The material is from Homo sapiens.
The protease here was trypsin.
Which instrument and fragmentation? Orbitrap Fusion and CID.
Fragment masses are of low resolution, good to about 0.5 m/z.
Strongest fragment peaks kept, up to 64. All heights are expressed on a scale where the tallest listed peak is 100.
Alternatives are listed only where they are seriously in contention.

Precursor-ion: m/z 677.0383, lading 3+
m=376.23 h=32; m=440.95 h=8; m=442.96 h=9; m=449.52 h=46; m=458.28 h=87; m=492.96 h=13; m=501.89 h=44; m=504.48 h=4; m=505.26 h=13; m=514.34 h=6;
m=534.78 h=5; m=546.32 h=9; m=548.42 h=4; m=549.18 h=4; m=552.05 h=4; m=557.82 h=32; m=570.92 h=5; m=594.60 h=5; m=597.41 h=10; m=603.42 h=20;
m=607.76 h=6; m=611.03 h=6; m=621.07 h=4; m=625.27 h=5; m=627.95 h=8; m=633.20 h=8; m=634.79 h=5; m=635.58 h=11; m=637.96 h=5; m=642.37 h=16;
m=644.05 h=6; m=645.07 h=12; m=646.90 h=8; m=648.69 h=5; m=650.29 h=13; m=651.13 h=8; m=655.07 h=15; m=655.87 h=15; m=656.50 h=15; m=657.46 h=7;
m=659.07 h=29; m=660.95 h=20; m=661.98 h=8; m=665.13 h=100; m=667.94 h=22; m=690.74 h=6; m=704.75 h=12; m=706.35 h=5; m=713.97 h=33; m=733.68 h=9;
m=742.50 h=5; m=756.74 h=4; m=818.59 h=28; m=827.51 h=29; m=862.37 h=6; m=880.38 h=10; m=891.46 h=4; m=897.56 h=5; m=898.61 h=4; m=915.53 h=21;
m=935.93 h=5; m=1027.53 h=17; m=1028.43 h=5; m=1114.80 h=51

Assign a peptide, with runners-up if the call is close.
#1 [+229.1629]-LTFDSSFSPNTGK[+42.0106]K[+229.1629] (0.99)

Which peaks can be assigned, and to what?
y1 376.23, y2 546.32, y3 603.42, y5 818.59, y6 915.53, y6++ 458.28, y7++ 501.89, b4 706.35, b6 880.38, b7 1027.53, b7++ 514.34, b8 1114.80, b8++ 557.82, b11++ 713.97, b12++ 742.50, b13++ 827.51, y6-H2O 897.56, y7-H2O++ 492.96, b6-H2O 862.37, b7-H2O++ 505.26, b9-H2O++ 597.41, b7 isotope 1028.43

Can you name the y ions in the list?
y1, y2, y3, y5, y6 and y7.